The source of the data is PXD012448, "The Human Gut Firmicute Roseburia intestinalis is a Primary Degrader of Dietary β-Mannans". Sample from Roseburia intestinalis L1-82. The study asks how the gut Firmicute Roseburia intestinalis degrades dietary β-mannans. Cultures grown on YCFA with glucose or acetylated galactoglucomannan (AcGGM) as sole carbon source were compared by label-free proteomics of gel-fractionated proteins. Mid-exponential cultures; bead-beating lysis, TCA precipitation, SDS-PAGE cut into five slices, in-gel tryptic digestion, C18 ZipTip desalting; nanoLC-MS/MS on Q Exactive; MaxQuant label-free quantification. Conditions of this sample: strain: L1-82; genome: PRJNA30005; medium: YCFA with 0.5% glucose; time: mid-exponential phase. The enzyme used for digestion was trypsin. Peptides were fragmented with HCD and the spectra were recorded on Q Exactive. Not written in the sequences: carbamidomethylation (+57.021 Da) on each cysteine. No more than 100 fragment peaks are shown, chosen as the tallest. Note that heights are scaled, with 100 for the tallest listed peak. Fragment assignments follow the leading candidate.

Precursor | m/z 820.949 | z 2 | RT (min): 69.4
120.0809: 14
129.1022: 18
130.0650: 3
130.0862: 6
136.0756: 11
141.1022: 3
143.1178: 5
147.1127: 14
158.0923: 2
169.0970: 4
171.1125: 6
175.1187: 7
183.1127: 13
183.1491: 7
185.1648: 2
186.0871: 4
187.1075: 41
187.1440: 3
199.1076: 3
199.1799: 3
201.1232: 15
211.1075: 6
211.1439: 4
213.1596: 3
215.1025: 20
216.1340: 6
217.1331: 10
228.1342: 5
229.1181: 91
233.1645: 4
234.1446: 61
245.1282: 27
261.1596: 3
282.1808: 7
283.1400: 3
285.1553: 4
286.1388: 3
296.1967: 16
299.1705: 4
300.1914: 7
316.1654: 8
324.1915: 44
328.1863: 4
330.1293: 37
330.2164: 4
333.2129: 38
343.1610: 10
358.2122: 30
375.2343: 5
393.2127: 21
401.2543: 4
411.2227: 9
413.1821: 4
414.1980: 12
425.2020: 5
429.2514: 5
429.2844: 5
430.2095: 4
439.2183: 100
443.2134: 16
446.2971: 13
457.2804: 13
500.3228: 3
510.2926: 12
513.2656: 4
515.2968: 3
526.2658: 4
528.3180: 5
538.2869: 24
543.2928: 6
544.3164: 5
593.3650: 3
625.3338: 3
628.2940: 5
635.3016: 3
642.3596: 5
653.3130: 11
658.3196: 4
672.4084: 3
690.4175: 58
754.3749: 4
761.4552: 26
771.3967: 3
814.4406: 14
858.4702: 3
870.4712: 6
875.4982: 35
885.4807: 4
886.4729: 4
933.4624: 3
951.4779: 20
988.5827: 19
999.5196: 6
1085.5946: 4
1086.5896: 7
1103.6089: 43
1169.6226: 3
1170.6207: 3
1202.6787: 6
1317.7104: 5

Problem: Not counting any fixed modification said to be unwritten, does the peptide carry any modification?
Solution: The answer is yes: cyclisation to pyroglutamate on the N-terminus.

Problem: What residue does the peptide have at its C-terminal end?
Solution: Lysine (K)

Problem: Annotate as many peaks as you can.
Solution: 147.1127 -> y(1), 234.1446 -> y(2), 333.2129 -> y(3), 446.2971 -> y(4), 593.3650 -> y(5), 690.4175 -> y(6), 761.4552 -> y(7), 875.4982 -> y(8), 988.5827 -> y(9), 1103.6089 -> y(10), 1202.6787 -> y(11), 1317.7104 -> y(12), 211.1075 -> b(2), 324.1915 -> b(3), 439.2183 -> b(4), 538.2869 -> b(5), 653.3130 -> b(6), 951.4779 -> b(9), 129.1022 -> y(1)-H2O, 130.0862 -> y(1)-NH3, 216.1340 -> y(2)-H2O, 672.4084 -> y(6)-H2O, 858.4702 -> y(8)-NH3, 429.2514 -> y(8)-H2O++, 1085.5946 -> y(10)-H2O, 1086.5896 -> y(10)-NH3, 635.3016 -> b(6)-H2O, 933.4624 -> b(9)-H2O, 183.1127 -> a(2), 296.1967 -> a(3), 411.2227 -> a(4), 510.2926 -> a(5), 141.1022 -> int AP-CO, 158.0923 -> int NA-CO, 169.0970 -> int AP, 185.1648 -> int VI-CO, 186.0871 -> int NA, 187.1075 -> int VS, 201.1232 -> int ID-CO, 213.1596 -> int VI, 215.1025 -> int DV, 217.1331 -> int PF-CO, 228.1342 -> int LN, 229.1181 -> int ID, 233.1645 -> int FI-CO, 245.1282 -> int PF, 261.1596 -> int FI, 282.1808 -> int IVS-H2O, 283.1400 -> int NAP, 299.1705 -> int LNA, 300.1914 -> int IVS, 316.1654 -> int APF, 328.1863 -> int VID, 330.1293 -> int DVD, 343.1610 -> int DLN, 358.2122 -> int PFI, 414.1980 -> int DLNA, 430.2095 -> int NAPF, 443.2134 -> int IDVD, 457.2804 -> int PFIV, 544.3164 -> int PFIVS, 120.0809 -> imm. F

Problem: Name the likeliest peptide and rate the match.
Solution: [-17.0265]-QVIDVDLNAPFIVSK
Match confidence: 99%